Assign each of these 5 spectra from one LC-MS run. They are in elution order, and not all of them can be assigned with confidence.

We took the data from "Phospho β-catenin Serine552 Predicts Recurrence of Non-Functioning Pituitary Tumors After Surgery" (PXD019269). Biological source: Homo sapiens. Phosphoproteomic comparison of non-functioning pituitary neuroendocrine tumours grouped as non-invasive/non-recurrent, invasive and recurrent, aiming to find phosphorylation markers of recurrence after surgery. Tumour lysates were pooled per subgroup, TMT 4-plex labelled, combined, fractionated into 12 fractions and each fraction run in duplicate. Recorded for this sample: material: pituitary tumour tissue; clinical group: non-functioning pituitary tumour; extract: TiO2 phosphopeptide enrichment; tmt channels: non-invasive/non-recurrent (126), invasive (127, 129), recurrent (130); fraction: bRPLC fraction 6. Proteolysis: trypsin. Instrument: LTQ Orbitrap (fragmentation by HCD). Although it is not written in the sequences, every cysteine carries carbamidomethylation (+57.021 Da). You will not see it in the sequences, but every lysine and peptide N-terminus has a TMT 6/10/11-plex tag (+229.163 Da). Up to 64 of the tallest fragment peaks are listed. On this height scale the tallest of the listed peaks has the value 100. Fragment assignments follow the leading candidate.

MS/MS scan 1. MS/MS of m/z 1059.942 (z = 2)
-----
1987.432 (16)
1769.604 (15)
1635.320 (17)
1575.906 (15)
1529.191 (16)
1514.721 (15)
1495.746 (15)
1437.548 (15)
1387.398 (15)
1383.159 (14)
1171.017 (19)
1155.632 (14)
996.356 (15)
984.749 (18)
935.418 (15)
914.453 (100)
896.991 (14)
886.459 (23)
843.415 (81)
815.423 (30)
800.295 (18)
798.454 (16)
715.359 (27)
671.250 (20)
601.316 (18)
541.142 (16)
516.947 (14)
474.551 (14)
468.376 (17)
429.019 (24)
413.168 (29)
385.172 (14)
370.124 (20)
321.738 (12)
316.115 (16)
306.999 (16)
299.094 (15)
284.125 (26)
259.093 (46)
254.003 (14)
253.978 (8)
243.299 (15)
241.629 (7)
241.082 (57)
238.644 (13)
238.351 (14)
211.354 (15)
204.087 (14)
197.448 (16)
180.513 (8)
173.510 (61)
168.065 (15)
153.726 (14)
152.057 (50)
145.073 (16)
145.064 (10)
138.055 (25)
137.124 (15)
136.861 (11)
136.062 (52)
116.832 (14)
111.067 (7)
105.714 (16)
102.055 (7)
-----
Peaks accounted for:
601.316  b4
715.359  b5 +N
843.415  b6 +Q
914.453  b7 +A
259.093  y2-H2O
815.423  a6
886.459  a7
284.125  int(PGE)
316.115  int(GEE)
413.168  int(PGEE)
671.250  int(PGEEEE)
102.055  imm(E)
Assignment: AEGNNQAPGEEEEEEEE
Confidence: tentative
Neutral mass: 2117.869 Da

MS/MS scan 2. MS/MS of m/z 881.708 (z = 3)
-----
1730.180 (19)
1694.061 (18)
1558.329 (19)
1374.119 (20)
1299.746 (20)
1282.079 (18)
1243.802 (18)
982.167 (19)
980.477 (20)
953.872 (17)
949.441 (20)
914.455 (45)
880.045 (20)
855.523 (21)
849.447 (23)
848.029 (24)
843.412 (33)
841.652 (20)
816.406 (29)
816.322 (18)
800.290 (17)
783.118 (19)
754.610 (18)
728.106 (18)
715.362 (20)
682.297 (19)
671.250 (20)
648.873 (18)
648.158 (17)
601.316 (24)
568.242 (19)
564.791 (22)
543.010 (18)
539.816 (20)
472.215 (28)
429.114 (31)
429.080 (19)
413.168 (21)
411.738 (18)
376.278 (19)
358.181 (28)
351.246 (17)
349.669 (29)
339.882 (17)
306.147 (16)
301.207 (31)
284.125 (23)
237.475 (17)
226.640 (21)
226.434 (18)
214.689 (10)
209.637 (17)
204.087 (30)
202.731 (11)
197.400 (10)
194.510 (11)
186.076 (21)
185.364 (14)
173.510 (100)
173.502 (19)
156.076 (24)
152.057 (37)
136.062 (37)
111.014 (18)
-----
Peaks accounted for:
156.076  y1 +H
472.215  y4 +TNT
301.207  b1 +A
601.316  b4 +EGN
715.362  b5 +N
843.412  b6 +Q
914.455  b7 +A
Assignment: AEGNNQAPGEEEEEEEEATNTH
Confidence: good
Modifications: only the fixed ones
Formula: C102[13C]4H160N29[15N]O49
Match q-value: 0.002
Source protein: Chromogranin-A (CHGA, P10645)
Neutral mass: 2642.102 Da

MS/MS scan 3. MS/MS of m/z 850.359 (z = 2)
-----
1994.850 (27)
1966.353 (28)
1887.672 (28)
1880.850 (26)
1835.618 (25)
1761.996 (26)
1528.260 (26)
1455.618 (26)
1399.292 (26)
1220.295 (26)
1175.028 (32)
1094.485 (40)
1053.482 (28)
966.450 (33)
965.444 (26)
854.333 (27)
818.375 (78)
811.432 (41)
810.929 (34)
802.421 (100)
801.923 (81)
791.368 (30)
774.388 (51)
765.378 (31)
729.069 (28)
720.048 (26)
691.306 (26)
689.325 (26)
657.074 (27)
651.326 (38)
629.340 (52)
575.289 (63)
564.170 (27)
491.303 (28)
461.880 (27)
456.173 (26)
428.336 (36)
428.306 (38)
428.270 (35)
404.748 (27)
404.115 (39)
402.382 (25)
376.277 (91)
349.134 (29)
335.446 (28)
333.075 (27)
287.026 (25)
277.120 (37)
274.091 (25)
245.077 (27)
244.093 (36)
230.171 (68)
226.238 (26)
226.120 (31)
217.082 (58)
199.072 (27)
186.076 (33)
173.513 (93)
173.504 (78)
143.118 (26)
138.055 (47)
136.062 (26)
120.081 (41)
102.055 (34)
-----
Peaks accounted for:
349.134  y3 +SEN
575.289  b3 +TED
689.325  b5 +GG
818.375  b6 +E
965.444  b7 +F
1094.485  b8 +E
244.093  y2-H2O
245.077  y2-NH3
102.055  imm(E)
120.081  imm(F)
230.171  cleaved tag
Assignment: TEDGGEFEEGASEN
Confidence: good
Modifications: only the fixed ones
Formula: C66[13C]4H103N16[15N]O32
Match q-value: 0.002
Source protein: 17S U2 SnRNP complex component HTATSF1 (HTATSF1, O43719)
Neutral mass: 1698.703 Da

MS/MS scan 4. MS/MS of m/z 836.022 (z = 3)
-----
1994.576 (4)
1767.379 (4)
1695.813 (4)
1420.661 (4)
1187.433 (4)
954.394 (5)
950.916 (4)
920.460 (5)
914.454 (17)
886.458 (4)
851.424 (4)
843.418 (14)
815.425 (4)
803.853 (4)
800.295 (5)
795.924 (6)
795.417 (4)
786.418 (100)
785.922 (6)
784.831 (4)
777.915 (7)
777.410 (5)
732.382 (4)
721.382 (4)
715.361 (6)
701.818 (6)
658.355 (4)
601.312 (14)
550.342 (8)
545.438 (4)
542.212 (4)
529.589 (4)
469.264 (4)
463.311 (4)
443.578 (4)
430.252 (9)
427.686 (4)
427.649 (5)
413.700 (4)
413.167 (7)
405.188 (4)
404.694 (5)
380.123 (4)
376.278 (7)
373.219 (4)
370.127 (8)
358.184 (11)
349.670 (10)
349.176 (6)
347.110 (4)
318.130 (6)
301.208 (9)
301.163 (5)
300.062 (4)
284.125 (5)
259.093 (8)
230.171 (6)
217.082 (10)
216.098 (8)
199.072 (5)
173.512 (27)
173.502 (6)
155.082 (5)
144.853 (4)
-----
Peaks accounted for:
301.208  b1 +A
430.252  b2 +E
601.312  b4 +GN
715.361  b5 +N
843.418  b6 +Q
914.454  b7 +A
216.098  y2-H2O
217.082  y2-NH3
318.130  y3-NH3
469.264  b3-H2O
815.425  a6
886.458  a7
230.171  cleaved tag
Assignment: AEGNNQAPGEEEEEEEEATNT
Confidence: good
Modifications: only the fixed ones
Formula: C96[13C]4H153N26[15N]O48
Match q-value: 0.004
Source protein: Chromogranin-A (CHGA, P10645)
Neutral mass: 2505.044 Da

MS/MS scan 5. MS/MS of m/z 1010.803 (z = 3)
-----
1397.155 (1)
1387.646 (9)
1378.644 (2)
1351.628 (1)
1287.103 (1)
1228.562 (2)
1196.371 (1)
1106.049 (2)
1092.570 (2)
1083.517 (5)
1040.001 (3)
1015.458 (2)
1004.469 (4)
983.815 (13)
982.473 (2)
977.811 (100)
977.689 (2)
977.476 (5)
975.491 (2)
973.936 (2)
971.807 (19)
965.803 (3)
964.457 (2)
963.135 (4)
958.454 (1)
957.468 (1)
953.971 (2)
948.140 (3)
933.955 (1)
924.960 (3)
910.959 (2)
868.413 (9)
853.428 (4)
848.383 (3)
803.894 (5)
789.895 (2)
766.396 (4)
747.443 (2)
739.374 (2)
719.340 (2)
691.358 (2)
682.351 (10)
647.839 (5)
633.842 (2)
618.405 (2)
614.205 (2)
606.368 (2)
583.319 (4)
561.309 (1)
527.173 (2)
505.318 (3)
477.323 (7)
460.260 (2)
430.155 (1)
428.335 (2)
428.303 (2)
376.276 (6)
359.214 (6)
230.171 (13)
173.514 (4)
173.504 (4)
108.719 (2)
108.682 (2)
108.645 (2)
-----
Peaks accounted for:
376.276  y1 +K
477.323  y2 +T
606.368  y3 +E
766.396  y4 +C
853.428  y5 +S
982.473  y6 +E
1083.517  y7 +T
359.214  b1 +E
460.260  b2 +T
561.309  b3 +T
583.319  b6²⁺ +CSK
647.839  b7²⁺ +E
973.936  b12²⁺
964.457  y6-H2O
719.340  y10-NH3²⁺
1106.049  y15-H3PO4²⁺
1287.103  y18-H3PO4²⁺
682.351  b8-H3PO4²⁺
739.374  b9-H3PO4²⁺
803.894  b10-H3PO4²⁺
868.413  b11-H3PO4²⁺
924.960  b12-H3PO4²⁺
1015.458  b13-H2O²⁺
1040.001  b14-H3PO4²⁺
977.811  p-H3PO4³⁺
1004.469  p-H2O³⁺
230.171  cleaved tag
Assignment: ETTCSKES[Phospho]NEELTESCETK via the M+1 peak
Confidence: firm
Modifications: phosphorylation on S8
Formula: C111[13C]12H205N27[15N]3O51PS2
Source protein: Kininogen-1 (KNG1, P01042)
Neutral mass: 3029.387 Da (M+1 peak)